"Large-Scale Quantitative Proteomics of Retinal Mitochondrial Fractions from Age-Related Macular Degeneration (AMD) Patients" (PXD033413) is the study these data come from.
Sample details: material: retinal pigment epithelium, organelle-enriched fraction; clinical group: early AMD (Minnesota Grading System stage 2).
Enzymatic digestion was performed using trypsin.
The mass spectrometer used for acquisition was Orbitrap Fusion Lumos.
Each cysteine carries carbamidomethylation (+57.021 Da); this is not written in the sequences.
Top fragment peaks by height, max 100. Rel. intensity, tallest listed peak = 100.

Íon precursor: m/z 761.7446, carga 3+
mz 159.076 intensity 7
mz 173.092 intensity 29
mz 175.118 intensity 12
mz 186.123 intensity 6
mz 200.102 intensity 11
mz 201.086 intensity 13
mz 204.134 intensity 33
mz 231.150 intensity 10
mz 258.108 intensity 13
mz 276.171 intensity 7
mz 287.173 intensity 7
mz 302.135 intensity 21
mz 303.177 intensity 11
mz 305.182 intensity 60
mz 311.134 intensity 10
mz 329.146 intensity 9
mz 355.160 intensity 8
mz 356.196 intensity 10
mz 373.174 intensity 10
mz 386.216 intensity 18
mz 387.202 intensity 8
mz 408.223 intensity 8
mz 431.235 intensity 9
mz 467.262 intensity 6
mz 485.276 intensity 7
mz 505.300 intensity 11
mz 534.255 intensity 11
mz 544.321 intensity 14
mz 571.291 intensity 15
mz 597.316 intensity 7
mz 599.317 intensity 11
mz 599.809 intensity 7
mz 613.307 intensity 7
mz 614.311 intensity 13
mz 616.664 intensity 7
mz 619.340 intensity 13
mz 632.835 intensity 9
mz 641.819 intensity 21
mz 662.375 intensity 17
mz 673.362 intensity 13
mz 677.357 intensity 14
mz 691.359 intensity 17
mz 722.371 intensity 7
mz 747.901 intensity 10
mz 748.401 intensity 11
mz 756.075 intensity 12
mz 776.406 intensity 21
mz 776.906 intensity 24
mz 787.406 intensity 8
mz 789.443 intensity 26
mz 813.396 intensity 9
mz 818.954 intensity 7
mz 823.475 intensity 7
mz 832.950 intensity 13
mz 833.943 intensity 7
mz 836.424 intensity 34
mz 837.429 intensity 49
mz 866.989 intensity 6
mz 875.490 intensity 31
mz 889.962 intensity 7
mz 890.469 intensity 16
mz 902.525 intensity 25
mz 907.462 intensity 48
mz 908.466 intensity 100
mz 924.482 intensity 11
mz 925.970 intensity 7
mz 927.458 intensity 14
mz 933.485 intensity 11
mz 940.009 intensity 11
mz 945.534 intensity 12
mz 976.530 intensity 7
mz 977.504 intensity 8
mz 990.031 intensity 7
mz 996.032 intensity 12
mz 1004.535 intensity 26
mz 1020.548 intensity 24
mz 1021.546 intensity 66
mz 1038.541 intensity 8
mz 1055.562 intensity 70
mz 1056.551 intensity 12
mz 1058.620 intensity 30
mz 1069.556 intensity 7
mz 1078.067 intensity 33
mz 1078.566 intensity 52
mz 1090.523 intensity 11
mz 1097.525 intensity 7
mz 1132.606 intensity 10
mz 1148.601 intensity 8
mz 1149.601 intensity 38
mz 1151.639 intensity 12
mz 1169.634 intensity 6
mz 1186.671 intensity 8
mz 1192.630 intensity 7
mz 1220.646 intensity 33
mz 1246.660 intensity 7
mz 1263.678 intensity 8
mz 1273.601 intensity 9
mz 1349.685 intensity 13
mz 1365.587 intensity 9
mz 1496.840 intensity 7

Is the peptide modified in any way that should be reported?
No, none.

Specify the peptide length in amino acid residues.
Peptide length = 21 residues.

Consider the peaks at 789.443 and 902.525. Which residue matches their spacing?
The match is leucine or isoleucine (L/I): gap 113.082, residue mass 113.084.

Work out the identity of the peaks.
y2 at 204.134, y3 at 305.182, y5 at 505.300, y6 at 619.340, y8 at 789.443, y9 at 902.525, y11 at 1058.620, y15 at 1496.840, y17^2+ at 875.490, y18^2+ at 940.009, y19^2+ at 1004.535, y20^2+ at 1078.067, b2 at 276.171, b4 at 534.255, b6 at 787.406, b10^2+ at 613.307, b11^2+ at 641.819, b12^2+ at 691.359, b13^2+ at 747.901, b14^2+ at 776.406, b15^2+ at 832.950, b16^2+ at 889.962, b17^2+ at 933.485, b18^2+ at 990.031, y2-H2O at 186.123, y3-H2O at 287.173, y8-H2O^2+ at 386.216, y17-NH3^2+ at 866.989, y19-NH3^2+ at 996.032, y20-NH3^2+ at 1069.556, b3-H2O at 387.202, b17-H2O^2+ at 924.482, parent-NH3^3+ at 756.075, b13^2+ iso1 at 748.401, b14^2+ iso1 at 776.906, b16^2+ iso1 at 890.469, y20^2+ iso1 at 1078.566

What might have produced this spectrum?
KFEEPRPGFHGVLGINSITGK
Assignment confidence: confident, 99%
Looks chimeric with: TAEAQLAYELQGAR, charge 2, m/z 760.89; its peaks: b2 at 173.092, y1 at 175.118, b3 at 302.135, y3 at 303.177, b4 at 373.174, y4 at 431.235, y5 at 544.321, b6 at 614.311, y6 at 673.362, y7 at 836.424, y8 at 907.462, y9 at 1020.548, y10 at 1148.601